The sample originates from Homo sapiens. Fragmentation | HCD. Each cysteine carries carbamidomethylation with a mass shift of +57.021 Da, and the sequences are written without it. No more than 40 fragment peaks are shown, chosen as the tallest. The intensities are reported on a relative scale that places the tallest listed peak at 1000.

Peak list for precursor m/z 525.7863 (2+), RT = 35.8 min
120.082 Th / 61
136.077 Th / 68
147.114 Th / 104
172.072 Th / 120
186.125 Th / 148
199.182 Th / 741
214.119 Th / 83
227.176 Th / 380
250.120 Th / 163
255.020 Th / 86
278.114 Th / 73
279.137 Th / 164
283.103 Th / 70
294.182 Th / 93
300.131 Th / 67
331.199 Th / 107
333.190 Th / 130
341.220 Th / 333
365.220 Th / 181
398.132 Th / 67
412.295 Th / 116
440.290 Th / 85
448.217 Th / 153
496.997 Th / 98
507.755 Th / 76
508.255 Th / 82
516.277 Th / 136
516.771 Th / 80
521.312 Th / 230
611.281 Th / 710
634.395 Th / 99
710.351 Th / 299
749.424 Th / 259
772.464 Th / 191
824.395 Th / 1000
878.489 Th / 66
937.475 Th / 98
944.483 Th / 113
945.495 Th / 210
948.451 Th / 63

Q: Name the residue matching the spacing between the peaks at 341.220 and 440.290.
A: The peaks are 99.070 apart, matching valine (V) with residue mass 99.068.

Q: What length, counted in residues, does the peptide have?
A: Residue count: 9.

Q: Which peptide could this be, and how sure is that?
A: LLNVYDTGR [99%]

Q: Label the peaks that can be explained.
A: [(136.08, "Y immonium"), (186.13, "int. NV-CO"), (199.18, "a2"), (214.12, "int. NV"), (227.18, "b2"), (333.19, "y3"), (341.22, "b3"), (412.30, "a4"), (440.29, "b4"), (448.22, "y4"), (611.28, "y5"), (710.35, "y6"), (824.40, "y7"), (937.48, "y8")]

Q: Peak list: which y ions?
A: y3, y4, y5, y6, y7 and y8.

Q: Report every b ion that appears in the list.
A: b2, b3 and b4.

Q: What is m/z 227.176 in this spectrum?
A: The peak at m/z 227.176 is the ion b2, which here means the first 2 residues (LL), charge 1+.